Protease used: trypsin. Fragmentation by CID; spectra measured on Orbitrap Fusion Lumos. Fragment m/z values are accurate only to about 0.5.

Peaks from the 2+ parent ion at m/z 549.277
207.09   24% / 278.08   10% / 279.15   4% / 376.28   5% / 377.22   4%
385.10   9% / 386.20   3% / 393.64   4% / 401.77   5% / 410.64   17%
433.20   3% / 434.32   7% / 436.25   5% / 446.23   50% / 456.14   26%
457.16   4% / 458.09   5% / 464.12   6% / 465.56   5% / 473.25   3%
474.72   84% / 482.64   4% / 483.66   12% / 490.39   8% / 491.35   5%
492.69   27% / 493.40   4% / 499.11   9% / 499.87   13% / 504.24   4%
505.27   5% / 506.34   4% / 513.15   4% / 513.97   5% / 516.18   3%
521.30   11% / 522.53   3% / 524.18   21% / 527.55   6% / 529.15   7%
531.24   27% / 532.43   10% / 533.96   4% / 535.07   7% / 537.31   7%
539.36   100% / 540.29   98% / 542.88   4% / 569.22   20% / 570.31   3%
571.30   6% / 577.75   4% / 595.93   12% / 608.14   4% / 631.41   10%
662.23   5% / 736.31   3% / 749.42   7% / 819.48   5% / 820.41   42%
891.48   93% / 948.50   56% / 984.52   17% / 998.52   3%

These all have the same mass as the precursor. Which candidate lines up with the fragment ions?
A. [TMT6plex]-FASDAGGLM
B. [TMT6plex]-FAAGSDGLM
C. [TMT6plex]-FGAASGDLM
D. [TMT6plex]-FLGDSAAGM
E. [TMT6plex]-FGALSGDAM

D: [TMT6plex]-FLGDSAAGM.

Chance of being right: 99%
Fragment matches:
| m/z | ion |
|---|---|
| 207.09 | y2 |
| 278.08 | y3 |
| 377.22 | b1 |
| 436.25 | y5 |
| 490.39 | b2 |
| 608.14 | y7 |
| 749.42 | b5 |
| 820.41 | b6 |
| 891.48 | b7 |
| 948.50 | b8 |